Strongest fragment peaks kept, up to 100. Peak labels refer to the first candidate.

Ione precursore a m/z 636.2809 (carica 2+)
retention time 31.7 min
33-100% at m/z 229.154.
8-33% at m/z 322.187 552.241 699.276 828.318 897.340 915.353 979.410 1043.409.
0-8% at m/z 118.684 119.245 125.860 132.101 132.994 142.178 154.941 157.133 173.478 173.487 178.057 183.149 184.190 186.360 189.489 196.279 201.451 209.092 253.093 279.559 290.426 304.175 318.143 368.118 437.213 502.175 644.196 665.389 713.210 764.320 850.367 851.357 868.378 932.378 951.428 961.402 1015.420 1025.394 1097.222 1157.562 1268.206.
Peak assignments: 132.101 [y1 +L]; 229.154 [y2 +P]; 322.187 [b3 +ALH]; 437.213 [b4 +D]; 552.241 [b5 +D]; 699.276 [b6 +M[+15.9949]]; 828.318 [b7 +E]; 915.353 [b8 +S]; 1043.409 [b9 +Q]; 304.175 [b3-18]; 764.320 [b7-64]; 851.357 [b8-64]; 897.340 [b8-18]; 979.410 [b9-64]; 1025.394 [b9-18]; 157.133 [a2]; 1015.420 [a9]; 253.093 [HD internal]; 368.118 [HDD internal]
Leading candidate: ALHDDM[+15.9949]ESQPL
ID confidence: 99%
Elemental formula: C52H82N14O21S
Mass error: -2.1 ppm
Bonds covered: 8 of 10
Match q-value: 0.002
Protein match: Fibronectin (FN1, P02751)
Residues: 1795-1805
Species: Homo sapiens
Neutral mass: 1270.547 Da

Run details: The sample material stems from Homo sapiens. Keep in mind that nobody digested this sample with a protease before measuring it. Source instrument: Orbitrap Fusion.